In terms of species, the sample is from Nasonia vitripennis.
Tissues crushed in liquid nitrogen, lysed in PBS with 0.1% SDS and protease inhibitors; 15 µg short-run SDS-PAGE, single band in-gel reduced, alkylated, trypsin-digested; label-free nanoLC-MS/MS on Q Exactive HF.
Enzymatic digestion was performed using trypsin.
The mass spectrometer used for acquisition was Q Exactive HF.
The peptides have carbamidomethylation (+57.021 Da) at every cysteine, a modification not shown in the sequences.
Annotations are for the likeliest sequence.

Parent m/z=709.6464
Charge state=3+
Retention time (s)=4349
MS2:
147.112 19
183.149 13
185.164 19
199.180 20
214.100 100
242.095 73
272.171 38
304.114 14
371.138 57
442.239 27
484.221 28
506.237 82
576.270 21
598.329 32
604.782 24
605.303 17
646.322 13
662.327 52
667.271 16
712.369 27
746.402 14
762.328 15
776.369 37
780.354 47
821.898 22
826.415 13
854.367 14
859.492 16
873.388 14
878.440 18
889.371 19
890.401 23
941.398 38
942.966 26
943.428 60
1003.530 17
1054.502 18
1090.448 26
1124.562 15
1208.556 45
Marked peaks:
272.171	y(2)+
506.237	y(4)+
605.303	y(5)+
662.327	y(6)+
776.369	y(7)+
780.354	b(7)+
1090.448	b(9)+
442.239	y(4)-CH4SO+
598.329	y(6)-CH4SO+
712.369	y(7)-CH4SO+
826.415	y(8)-CH4SO+
873.388	y(8)-NH3+
183.149	a(2)+
667.271	int PGFYSD
Leading candidate: LPGFYSDYM(ox)FNNGVSM(ox)PR
P(correct): 99%
Calculated mass: 2125.9237 Da | Mass error: -3.0 ppm | Backbone bonds with an ion: 7 of 17 | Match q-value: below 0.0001 | From protein: Uncharacterized protein (A0A7M7TCF4) | Location: 312-329 | Measured neutral mass: 2125.917 Da | Order taken from the database: L1-D7, Y8-M9, F10-N11, S15-M16, P17-R18